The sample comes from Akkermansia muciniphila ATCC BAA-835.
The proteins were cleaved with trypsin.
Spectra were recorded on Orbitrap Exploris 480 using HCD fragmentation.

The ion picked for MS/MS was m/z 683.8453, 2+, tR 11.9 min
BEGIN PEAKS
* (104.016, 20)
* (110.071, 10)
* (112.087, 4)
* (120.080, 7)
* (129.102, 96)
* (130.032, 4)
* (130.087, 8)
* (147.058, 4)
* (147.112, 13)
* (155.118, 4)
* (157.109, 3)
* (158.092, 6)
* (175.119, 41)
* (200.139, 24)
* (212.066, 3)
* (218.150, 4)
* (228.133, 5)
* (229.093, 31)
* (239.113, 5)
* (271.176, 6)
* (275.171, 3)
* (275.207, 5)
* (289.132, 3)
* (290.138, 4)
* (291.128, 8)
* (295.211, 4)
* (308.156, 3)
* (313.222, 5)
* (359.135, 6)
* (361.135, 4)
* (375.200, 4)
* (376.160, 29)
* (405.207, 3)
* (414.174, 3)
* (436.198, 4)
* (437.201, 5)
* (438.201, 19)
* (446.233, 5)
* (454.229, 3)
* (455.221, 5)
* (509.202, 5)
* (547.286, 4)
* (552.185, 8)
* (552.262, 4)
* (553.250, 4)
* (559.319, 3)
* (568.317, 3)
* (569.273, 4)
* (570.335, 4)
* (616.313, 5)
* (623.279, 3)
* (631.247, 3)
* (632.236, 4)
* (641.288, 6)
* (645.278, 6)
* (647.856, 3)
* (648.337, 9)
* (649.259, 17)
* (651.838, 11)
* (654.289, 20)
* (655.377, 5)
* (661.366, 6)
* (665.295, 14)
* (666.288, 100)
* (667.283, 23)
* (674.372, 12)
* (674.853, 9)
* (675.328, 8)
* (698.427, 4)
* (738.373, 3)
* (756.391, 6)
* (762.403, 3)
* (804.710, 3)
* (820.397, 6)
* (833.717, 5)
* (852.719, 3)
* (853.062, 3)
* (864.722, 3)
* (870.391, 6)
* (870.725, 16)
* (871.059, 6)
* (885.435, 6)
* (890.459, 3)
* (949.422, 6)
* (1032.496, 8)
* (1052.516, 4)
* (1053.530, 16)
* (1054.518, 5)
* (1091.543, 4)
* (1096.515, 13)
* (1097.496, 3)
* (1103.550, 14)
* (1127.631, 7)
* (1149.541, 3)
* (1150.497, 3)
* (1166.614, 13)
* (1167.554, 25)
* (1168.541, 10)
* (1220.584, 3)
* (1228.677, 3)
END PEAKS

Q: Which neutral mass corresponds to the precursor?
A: 1365.676 Da, obtained as 2 × (m/z − 1.00728).

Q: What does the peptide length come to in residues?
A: Peptide length = 12 residues.

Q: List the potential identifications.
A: AKAFENM[Oxidation]LNNAK, 99%

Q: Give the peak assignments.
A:
- 120.080: imm(F)
- 129.102: y1-H2O
- 130.087: y1-NH3
- 147.112: y1
- 200.139: b2
- 218.150: y2
- 271.176: b3
- 446.233: y4
- 547.286: b5
- 559.319: y5
- 648.337: y11²⁺
- 675.328: prec-NH3²⁺
- 820.397: y7
- 885.435: y8-CH4SO
- 949.422: y8
- 1096.515: y9
- 1103.550: y10-CH4SO
- 1149.541: b10
- 1150.497: y10-NH3
- 1167.554: y10
- 1220.584: b11

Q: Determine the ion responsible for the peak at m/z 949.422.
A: m/z 949.422 is labelled y8, which refers to the last 8 residues (ENMLNNAK), charge 1+.

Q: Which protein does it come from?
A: Band 7 protein (Amuc_1175, B2URB5), residues 312 to 323.

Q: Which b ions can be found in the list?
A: b2, b3, b5, b10 and b11.

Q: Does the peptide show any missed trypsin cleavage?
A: Yes, 1: after K2.